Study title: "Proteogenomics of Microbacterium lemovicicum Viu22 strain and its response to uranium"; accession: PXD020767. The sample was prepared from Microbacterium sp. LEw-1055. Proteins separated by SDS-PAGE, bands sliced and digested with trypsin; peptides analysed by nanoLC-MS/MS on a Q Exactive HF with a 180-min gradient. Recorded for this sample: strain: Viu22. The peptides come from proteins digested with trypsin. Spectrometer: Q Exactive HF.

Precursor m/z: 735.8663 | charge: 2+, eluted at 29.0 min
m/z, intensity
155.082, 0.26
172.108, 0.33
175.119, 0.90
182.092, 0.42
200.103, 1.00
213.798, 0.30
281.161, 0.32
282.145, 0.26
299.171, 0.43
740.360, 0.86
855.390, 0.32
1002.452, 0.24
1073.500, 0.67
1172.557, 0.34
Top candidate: QAVVAFDHAYHGR
P(correct): 99%
Next best: none
Modified residues: none
Theoretical neutral mass: 1469.7164 Da
Explained intensity: 92%
Cleavages seen: 7 of 12
Order not shown by the fragments: Q1-A2, H8-G12
Matched peaks:
172.108 a2
175.119 y1
182.092 b2-H2O
200.103 b2
281.161 b3-H2O
282.145 b3-NH3
299.171 b3
740.360 y6
855.390 y7
1002.452 y8
1073.500 y9
1172.557 y10